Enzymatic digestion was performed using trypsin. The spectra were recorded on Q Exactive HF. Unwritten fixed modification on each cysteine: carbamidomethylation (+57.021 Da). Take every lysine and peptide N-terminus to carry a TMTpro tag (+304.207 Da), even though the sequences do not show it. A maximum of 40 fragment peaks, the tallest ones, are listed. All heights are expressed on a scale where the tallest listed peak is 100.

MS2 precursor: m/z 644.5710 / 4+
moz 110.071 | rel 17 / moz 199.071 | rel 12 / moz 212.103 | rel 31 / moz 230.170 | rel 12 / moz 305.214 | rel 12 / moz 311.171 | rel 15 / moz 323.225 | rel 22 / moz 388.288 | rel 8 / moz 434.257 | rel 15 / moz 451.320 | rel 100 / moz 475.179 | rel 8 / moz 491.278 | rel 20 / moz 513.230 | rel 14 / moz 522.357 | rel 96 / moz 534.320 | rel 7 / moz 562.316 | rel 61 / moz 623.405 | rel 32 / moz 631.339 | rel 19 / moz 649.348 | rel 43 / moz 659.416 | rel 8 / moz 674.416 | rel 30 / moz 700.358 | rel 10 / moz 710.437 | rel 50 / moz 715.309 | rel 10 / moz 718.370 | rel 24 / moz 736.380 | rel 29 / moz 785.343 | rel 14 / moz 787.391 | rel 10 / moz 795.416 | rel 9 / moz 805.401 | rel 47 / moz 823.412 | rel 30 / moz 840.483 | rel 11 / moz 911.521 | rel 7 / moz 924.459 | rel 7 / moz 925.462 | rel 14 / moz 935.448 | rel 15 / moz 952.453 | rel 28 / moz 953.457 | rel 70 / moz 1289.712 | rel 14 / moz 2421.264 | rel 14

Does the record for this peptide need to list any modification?
The answer is no.

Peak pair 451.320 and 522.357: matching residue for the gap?
A gap of 71.037 fits alanine (A), residue mass 71.037.

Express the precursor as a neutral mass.
From (m/z − 1.00728) × 4 we get 2574.255 Da.

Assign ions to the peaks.
y1 = 451.320; y2 = 522.357; b3 = 562.316; y4 = 710.437; b6-H2O = 805.401; b4 = 649.348; y3 = 623.405; internal-PN = 212.103; b6 = 823.412; b5 = 736.380; b7 = 952.453; b5-H2O = 718.370; b2 = 491.278; b4-H2O = 631.339; b1 = 434.257; internal-PNV = 311.171; internal-PNVSD = 513.230; cleaved tag = 305.214; a6 = 795.416; a7 = 924.459; a3 = 534.320

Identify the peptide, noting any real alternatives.
EGASSSEPNVSDSNAESTAK - 0.99

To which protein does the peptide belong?
Diacylglycerol kinase gamma (Dgkg, P49620), residues 93 to 112.

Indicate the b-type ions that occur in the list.
b1, b2, b3, b4, b5, b6 and b7.

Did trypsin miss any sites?
No.

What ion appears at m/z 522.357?
What appears at m/z 522.357 is y2, namely the last 2 residues (AK), charge 1+.